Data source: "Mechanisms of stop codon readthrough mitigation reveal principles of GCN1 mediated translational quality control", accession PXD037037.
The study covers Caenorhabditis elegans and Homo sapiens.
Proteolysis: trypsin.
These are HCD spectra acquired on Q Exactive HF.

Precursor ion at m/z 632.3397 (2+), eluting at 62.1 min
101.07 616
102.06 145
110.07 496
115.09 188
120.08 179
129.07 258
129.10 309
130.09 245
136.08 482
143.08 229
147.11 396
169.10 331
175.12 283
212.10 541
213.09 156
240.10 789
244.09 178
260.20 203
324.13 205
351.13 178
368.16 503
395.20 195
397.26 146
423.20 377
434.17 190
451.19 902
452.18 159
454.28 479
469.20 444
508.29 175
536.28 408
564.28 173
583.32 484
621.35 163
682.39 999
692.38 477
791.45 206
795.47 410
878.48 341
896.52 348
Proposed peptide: [-17.0265]-QQQTIVEGHIK
Reliability: 0.99
Alternatives: n/a
Modified residues: cyclisation to pyroglutamate on the N-terminus
Precursor error: +2.3 ppm
Share of listed intensity explained: 68%
Bonds covered: 9 of 10
Taxon: Caenorhabditis elegans
Precursor neutral mass: 1262.665 Da
Fragment assignments:
101.07: immonium Q
102.06: immonium E
110.07: immonium H
129.10: y1-H2O
130.09: y1-NH3
147.11: y1
212.10: a2
240.10: b2
260.20: y2
324.13: int EGH
351.13: b3-NH3
368.16: b3
397.26: y3
423.20: int VEGH
451.19: b4-H2O
452.18: b4-NH3
454.28: y4
469.20: b4
564.28: b5-H2O
583.32: y5
682.39: y6
795.47: y7
896.52: y8